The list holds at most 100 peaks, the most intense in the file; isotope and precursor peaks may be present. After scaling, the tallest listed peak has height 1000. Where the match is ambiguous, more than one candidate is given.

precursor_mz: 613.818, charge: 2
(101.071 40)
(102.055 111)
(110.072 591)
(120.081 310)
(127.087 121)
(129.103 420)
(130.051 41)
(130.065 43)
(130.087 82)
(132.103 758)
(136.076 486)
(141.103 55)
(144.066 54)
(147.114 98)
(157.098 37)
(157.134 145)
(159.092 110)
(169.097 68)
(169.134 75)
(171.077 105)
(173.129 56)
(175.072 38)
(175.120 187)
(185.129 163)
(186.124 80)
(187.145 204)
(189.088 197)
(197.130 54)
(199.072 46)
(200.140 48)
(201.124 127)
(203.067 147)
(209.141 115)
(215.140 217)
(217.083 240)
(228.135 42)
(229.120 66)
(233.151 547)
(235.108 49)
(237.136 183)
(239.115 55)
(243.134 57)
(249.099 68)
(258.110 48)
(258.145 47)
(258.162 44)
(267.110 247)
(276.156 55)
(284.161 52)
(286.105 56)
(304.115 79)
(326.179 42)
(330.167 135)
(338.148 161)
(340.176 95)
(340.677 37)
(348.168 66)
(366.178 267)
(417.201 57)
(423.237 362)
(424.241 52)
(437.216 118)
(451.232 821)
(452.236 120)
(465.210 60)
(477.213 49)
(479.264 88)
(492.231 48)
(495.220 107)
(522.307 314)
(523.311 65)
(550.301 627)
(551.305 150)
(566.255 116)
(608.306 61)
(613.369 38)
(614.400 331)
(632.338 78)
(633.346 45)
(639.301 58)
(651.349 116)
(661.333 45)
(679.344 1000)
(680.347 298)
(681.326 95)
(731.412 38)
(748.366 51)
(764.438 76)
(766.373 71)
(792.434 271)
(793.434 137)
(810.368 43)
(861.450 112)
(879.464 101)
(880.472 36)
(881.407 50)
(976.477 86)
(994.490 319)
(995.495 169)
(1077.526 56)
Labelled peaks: 102.055: immonium E, 110.072: immonium H, 132.103: y1+, 157.134: a2+, 173.129: internal-LS-CO, 175.072: internal-SD-CO, 185.129: b2+, 189.088: internal-DT-CO, 199.072: internal-DT-H2O, 201.124: internal-LS, 203.067: internal-SD, 209.141: internal-HV-CO, 215.140: y2-H2O+, 217.083: internal-DT, 229.120: internal-VE, 233.151: y2+, 237.136: internal-HV, 239.115: internal-EH-CO, 243.134: internal-EL, 249.099: internal-EH-H2O, 267.110: internal-EH, 286.105: internal-SDT-H2O, 304.115: internal-SDT, 330.167: y3-H2O+, 338.148: internal-AEH, 340.176: b6++, 340.677: b6++ 13C, 348.168: internal-EHV-H2O, 366.178: internal-EHV, 417.201: y4-H2O+, 423.237: a4+, 424.241: a4+ 13C, 437.216: internal-AEHV, 451.232: b4+, 452.236: b4+ 13C, 479.264: internal-HVEL, 495.220: internal-EHVE, 522.307: a5+, 523.311: a5+ 13C, 550.301: b5+, 551.305: b5+ 13C, 651.349: a6+, 661.333: b6-H2O+, 679.344: b6+, 680.347: b6+ 13C, 764.438: a7+, 792.434: b7+, 793.434: b7+ 13C, 861.450: b8-H2O+, 879.464: b8+, 880.472: b8+ 13C, 976.477: b9-H2O+, 994.490: b9+, 995.495: b9+ 13C, 1077.526: b10-H2O+
Matches: {"LAEHVELSDTI": "99%"}
Monoisotopic mass: 1225.6190 Da
Explained intensity: 71%
Backbone bonds with an ion: 8 of 10
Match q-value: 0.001
Residues the ladder does not order: L1-A2, E3-H4

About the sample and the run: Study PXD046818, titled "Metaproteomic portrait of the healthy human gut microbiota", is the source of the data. Sample details: organism: human gut metagenome; material: feces; clinical group: healthy. The peptides come from proteins digested with trypsin. The measurements used orbitrap as the mass spectrometer and HCD for fragmentation.